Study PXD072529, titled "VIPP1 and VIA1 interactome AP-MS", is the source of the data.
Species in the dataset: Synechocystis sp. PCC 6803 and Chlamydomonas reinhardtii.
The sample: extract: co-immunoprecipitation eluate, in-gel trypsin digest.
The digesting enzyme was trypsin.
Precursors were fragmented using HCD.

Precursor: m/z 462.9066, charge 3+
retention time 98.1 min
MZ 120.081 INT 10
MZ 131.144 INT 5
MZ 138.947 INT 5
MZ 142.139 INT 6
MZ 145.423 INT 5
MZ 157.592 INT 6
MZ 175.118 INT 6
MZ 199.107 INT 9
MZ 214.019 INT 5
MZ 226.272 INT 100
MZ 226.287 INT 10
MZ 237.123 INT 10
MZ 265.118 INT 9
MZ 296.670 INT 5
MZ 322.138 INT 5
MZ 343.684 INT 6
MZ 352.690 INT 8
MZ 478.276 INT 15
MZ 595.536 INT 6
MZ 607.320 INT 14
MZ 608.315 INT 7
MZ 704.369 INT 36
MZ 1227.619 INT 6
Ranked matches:
- TYGFLTPELW[Trp->Kynurenin]R: 90%
Modifications: oxidation to kynurenine on W10
Matched intensity: 44%
Backbone bonds with an ion: 6 of 10
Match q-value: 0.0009
Species: Chlamydomonas reinhardtii
Peak assignments:
MZ 120.081 INT 10 = Imm-F
MZ 131.144 INT 5 = unassigned
MZ 138.947 INT 5 = unassigned
MZ 142.139 INT 6 = unassigned
MZ 145.423 INT 5 = unassigned
MZ 157.592 INT 6 = unassigned
MZ 175.118 INT 6 = y1
MZ 199.107 INT 9 = internal TP
MZ 214.019 INT 5 = unassigned
MZ 226.272 INT 100 = unassigned
MZ 226.287 INT 10 = unassigned
MZ 237.123 INT 10 = a2
MZ 265.118 INT 9 = b2
MZ 296.670 INT 5 = unassigned
MZ 322.138 INT 5 = b3
MZ 343.684 INT 6 = y5-H2O^2+
MZ 352.690 INT 8 = y5^2+
MZ 478.276 INT 15 = y3
MZ 595.536 INT 6 = unassigned
MZ 607.320 INT 14 = y4
MZ 608.315 INT 7 = unassigned
MZ 704.369 INT 36 = y5
MZ 1227.619 INT 6 = unassigned